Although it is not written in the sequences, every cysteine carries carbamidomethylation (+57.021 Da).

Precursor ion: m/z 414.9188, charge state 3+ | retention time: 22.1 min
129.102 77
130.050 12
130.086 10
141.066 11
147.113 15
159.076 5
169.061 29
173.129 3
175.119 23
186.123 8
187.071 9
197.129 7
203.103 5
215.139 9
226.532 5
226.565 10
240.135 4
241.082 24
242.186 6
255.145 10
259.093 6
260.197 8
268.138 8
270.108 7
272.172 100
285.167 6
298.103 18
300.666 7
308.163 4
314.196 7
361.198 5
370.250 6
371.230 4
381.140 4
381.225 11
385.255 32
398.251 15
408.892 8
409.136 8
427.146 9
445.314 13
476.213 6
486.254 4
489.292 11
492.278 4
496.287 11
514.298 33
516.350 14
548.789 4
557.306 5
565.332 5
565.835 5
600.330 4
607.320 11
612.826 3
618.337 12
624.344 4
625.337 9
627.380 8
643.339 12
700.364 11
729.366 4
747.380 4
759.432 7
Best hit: LKELDQAGKLK, probability 0.90
PTMs: none
Elemental formula: C55H99N15O17
Precursor error: +0.2 ppm
Matched intensity: 24%
Backbone bonds with an ion: 8 of 10
Annotation:
129.102 77 y1-18
130.050 12 ?
130.086 10 y1-17
141.066 11 ?
147.113 15 y1
159.076 5 ?
169.061 29 ?
173.129 3 ?
175.119 23 ?
186.123 8 ?
187.071 9 ?
197.129 7 ?
203.103 5 ?
215.139 9 ?
226.532 5 ?
226.565 10 ?
240.135 4 ?
241.082 24 ?
242.186 6 b2
255.145 10 ?
259.093 6 ?
260.197 8 y2
268.138 8 ?
270.108 7 ?
272.172 100 ?
285.167 6 ?
298.103 18 ?
300.666 7 ?
308.163 4 ?
314.196 7 y6-17^2
361.198 5 ?
370.250 6 ?
371.230 4 b3
381.140 4 ?
381.225 11 ?
385.255 32 ?
398.251 15 ?
408.892 8 ?
409.136 8 ?
427.146 9 ?
445.314 13 y4
476.213 6 ?
486.254 4 ?
489.292 11 ?
492.278 4 b9^2
496.287 11 ?
514.298 33 ?
516.350 14 y5
548.789 4 ?
557.306 5 ?
565.332 5 y10^2
565.835 5 y10^2+i
600.330 4 ?
607.320 11 ?
612.826 3 ?
618.337 12 ?
624.344 4 ?
625.337 9 ?
627.380 8 y6-17
643.339 12 ?
700.364 11 ?
729.366 4 ?
747.380 4 ?
759.432 7 y7
Probably co-isolated: EGEELPR [z=2] - y1 = 175.119, b2 = 187.071, y2 = 272.172, y3 = 385.255, y4 = 514.298, y5 = 643.339, y6 = 700.364

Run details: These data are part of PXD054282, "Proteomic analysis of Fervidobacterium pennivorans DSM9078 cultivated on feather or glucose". The sample comes from Fervidobacterium pennivorans DSM 9078. Sample conditions: strain: DSM 9078; genome: CP003260. enzyme=trypsin. The mass spectrometer was Orbitrap Exploris 480.